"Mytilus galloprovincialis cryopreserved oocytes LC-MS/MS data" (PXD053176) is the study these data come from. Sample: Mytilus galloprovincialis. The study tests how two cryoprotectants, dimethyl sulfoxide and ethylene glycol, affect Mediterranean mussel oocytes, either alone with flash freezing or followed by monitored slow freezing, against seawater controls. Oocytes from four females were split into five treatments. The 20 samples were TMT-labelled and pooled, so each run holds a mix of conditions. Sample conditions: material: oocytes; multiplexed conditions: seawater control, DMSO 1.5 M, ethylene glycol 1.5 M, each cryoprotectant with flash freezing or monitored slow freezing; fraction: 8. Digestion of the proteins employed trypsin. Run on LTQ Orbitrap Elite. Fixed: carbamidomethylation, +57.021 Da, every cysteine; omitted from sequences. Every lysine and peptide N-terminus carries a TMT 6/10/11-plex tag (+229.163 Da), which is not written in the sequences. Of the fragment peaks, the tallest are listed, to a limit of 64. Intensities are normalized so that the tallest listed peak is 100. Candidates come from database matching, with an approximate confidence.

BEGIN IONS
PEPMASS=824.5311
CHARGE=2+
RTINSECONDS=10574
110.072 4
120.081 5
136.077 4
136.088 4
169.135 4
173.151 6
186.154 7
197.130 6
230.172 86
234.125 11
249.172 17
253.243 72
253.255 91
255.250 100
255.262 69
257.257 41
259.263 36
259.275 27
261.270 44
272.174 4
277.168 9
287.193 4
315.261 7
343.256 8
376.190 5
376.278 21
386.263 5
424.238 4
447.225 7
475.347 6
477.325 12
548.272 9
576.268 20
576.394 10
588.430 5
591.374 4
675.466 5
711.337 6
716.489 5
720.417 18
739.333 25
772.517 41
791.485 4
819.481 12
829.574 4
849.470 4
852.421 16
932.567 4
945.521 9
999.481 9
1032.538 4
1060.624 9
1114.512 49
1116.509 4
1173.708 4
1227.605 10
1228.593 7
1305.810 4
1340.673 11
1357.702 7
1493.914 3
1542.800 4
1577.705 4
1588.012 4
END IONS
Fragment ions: [(376.278, "y1+"), (475.347, "y2+"), (588.430, "y3+"), (716.489, "y4+"), (829.574, "y5+"), (1305.810, "y9+"), (343.256, "b1+"), (591.374, "b3+"), (720.417, "b4+"), (819.481, "b5+"), (932.567, "b6+"), (1060.624, "b7+"), (1173.708, "b8+"), (315.261, "a1+"), (791.485, "a5+"), (120.081, "Imm-F"), (230.172, "tag ion")]
ID: LTFEVLQIVK - strong
PTMs: only the fixed ones; Mass error: +6.0 ppm; Intensity explained: 19%; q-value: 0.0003; Protein's organism: Mytilus galloprovincialis; Order not fixed by the main ion series: T2-F3
Looks chimeric with: GCEYLFDLLKPVVTK/3 at m/z 823.82, with b2+ 447.225, y2+ 477.325, b3+ 576.268, y3+ 576.394, y4+ 675.466, b4+ 739.333, y5+ 772.517, b5+ 852.421, b6+ 999.481, b7+ 1114.512, b8+ 1227.605, b9+ 1340.673